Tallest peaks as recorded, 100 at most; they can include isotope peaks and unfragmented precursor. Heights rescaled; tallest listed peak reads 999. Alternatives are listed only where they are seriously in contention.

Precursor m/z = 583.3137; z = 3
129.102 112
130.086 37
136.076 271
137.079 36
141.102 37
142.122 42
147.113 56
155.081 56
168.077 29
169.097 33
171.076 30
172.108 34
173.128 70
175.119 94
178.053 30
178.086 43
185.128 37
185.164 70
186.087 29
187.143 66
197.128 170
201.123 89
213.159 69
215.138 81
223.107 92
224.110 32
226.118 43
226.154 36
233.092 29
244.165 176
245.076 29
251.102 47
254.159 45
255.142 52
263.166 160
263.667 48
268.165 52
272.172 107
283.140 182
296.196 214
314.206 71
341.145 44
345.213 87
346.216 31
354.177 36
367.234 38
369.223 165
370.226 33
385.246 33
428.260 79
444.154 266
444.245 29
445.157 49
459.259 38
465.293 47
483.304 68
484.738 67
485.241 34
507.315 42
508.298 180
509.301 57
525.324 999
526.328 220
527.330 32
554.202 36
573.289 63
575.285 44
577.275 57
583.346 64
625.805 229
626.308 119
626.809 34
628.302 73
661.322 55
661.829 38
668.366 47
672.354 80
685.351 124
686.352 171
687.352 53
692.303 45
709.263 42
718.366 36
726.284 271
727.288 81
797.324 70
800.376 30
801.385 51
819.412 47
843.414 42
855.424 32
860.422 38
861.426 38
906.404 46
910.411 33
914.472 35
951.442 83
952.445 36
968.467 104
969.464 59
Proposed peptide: LTVLAPGQPAC(cam)DPRPR
Match probability: 99%
Not ruled out: nothing close
Mods: carbamidomethylation on C11
Chemical formula: C75H126N24O22S
Calculated mass: 1746.9199 Da
Precursor mass error: -0.4 ppm
Backbone bonds with an ion: 10 of 15
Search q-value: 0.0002
Protein: Cartilage intermediate layer protein 2 (CILP2, Q8IUL8)
Protein positions: 375-390
Taxon: Homo sapiens
Order not shown by the fragments: L1-T2, G7-Q8, P9-A10, C11-D12, P13-R14
Peaks accounted for:
175.12 y1
272.17 y2
525.32 y4
263.17 y4 2+
800.38 y6
968.47 y8
484.74 y8 2+
577.28 y10 2+
625.81 y11 2+
661.32 y12 2+
215.14 b2
314.21 b3
254.16 y2-H2O
255.14 y2-NH3
507.32 y4-H2O
508.30 y4-NH3
951.44 y8-NH3
197.13 b2-H2O
296.20 b3-H2O
187.14 a2
226.12 int(APG)
283.14 int(PGQ)
354.18 int(APGQ)
385.25 int(TVLA)
444.15 int(PAC(cam)D)
263.67 y4 2+ M+1
445.16 int(PAC(cam)D) M+1
485.24 y8 2+ M+1
509.30 y4-NH3 M+1
526.33 y4 M+1
527.33 y4 M+2
626.31 y11 2+ M+1
626.81 y11 2+ M+2
661.83 y12 2+ M+1
952.45 y8-NH3 M+1
969.46 y8 M+1

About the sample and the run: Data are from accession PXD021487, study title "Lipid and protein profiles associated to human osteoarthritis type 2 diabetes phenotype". In terms of species, the sample is from Homo sapiens. Sample details: material: cartilage tissue; clinical group: osteoarthritis; extract: tryptic peptide digest. The protease here was trypsin. Note that the data were acquired on Q Exactive with HCD fragmentation.